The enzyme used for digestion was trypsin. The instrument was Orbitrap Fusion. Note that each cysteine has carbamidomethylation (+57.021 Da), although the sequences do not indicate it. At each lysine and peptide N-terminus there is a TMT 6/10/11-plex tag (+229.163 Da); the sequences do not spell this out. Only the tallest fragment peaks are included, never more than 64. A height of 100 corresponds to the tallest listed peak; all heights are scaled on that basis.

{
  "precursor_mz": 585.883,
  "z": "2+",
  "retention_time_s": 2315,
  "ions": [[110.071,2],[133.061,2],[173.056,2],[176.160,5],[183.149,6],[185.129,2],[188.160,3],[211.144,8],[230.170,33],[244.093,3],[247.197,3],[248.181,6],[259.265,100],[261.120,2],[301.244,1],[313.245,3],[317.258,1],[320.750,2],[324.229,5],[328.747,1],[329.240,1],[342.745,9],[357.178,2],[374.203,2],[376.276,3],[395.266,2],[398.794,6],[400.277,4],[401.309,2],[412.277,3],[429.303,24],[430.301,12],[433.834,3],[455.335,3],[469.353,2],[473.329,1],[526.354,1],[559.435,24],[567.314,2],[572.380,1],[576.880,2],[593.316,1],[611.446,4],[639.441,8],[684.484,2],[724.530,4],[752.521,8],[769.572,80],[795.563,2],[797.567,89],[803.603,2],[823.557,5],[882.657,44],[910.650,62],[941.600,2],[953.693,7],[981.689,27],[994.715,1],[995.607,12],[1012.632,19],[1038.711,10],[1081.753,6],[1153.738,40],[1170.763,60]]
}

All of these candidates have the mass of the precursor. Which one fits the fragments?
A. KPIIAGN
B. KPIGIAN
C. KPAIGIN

Selected: A, KPIIAGN.

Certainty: fairly high, 90%
Assigned peaks: 133.061 is y_1, 261.120 is y_3, 374.203 is y_4, 684.484 is b_2, 797.567 is b_3, 910.650 is b_4, 981.689 is b_5, 1038.711 is b_6, 173.056 is y_2-NH3, 244.093 is y_3-NH3, 357.178 is y_4-NH3, 567.314 is y_6-NH3, 559.435 is a_1, 769.572 is a_3, 882.657 is a_4, 953.693 is a_5, 576.880 is precursor-H2O^2+, 1170.763 is precursor, 324.229 is internal PII, 395.266 is internal PIIA, 230.170 is whole tag